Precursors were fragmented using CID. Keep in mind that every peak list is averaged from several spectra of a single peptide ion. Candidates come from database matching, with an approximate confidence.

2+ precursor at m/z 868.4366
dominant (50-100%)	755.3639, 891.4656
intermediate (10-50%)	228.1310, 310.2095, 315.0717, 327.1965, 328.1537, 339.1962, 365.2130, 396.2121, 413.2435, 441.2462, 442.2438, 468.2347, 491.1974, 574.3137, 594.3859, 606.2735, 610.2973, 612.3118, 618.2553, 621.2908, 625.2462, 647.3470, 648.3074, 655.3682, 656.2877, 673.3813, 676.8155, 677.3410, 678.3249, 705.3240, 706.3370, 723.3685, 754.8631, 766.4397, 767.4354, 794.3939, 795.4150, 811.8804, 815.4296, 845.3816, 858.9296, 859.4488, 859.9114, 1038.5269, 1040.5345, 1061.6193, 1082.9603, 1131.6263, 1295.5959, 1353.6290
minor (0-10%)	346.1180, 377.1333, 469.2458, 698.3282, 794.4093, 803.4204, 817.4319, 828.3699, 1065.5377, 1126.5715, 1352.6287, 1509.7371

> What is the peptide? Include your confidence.
INVGGPC(cam)FPALGGMFAK
Chance of being right: 99%

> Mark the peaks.
891.4656	y9
755.3639	y15^2 13C
754.8631	y15^2
648.3074	y12^2
610.2973	y6
1295.5959	y12
365.2130	y3
1353.6290	b14-H2O
845.3816	b8
327.1965	b3
441.2462	b5
339.1962	int. PALG
706.3370	y7-NH3
328.1537	int. NVGG
1038.5269	y10
228.1310	b2
723.3685	y7
396.2121	int. PALGG
676.8155	y13^2
811.8804	y16^2
859.9114	parent-NH3^2
413.2435	a5
705.3240	y14^2
794.4093	y8
1352.6287	y13
828.3699	b8-NH3
1126.5715	b11
698.3282	b7